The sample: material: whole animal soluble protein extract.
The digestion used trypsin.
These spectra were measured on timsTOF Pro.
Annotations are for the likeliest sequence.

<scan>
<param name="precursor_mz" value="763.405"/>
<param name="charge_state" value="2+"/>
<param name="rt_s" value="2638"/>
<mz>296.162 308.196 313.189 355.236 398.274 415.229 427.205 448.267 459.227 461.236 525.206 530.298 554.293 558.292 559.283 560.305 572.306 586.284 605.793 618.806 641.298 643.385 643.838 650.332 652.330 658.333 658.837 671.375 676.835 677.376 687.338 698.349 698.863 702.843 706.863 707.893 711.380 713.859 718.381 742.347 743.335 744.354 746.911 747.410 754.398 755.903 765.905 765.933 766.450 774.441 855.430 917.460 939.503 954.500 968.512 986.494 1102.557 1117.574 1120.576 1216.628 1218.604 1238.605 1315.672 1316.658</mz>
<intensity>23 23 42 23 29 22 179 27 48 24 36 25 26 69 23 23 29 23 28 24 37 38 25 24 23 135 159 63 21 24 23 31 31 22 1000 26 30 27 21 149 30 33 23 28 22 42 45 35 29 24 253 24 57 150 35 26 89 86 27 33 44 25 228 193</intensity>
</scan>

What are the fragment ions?
296.162 = internal-PPT; 308.196 = b3; 427.205 = y3; 459.227 = internal-PPTY; 461.236 = internal-PTYV; 525.206 = y4-NH3; 554.293 = b5-H2O; 558.292 = internal-PPTYV; 559.283 = y9^2+; 572.306 = b5; 641.298 = y5; 658.333 = y11^2+; 658.837 = y11^2+ 13C; 671.375 = b6; 698.349 = y12-NH3^2+; 706.863 = y12^2+; 742.347 = y6; 754.398 = precursor-H2O^2+; 766.450 = b7-H2O; 855.430 = y7; 954.500 = y8; 1218.604 = y10; 1315.672 = y11

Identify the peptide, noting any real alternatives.
LPPTYVLTVDHDR
Est. probability: 99%